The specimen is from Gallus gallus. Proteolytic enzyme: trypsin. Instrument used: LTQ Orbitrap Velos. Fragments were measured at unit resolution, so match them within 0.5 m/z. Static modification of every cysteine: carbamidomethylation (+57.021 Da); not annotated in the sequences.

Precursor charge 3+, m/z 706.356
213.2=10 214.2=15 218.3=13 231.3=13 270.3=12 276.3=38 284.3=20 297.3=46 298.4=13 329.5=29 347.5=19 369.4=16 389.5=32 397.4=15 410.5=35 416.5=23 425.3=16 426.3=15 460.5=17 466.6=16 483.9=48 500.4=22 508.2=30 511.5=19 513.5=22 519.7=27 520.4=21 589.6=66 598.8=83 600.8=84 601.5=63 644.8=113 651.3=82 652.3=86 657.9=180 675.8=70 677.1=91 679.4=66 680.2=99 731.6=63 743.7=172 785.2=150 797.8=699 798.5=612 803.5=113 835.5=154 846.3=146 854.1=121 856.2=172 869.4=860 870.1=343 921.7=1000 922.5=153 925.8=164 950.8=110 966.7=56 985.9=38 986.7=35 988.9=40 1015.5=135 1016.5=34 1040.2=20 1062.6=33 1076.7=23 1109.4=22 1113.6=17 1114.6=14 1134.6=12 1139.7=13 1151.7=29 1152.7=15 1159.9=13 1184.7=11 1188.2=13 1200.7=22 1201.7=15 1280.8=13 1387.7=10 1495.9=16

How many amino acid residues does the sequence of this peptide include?
18 residues in total.

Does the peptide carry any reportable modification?
Negative.

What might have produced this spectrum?
  FKLQDVADSFKQTFDEAK (99%)

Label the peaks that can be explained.
966.7 y8; 483.9 y8(2+); 1113.6 y9; 1200.7 y10; 600.8 y10(2+); 743.7 y13(2+); 921.7 y16(2+); 276.3 b2; 731.6 b6; 1151.7 b10; 950.8 b16(2+); 500.4 b4-17; 856.2 y15-18(2+) or y15-17(2+); 1114.6 y9 M+1; 1152.7 b10 M+1; 1201.7 y10 M+1

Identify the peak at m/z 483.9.
The peak at m/z 483.9 is the ion y8(2+), which here means the last 8 residues (KQTFDEAK), charge 2+.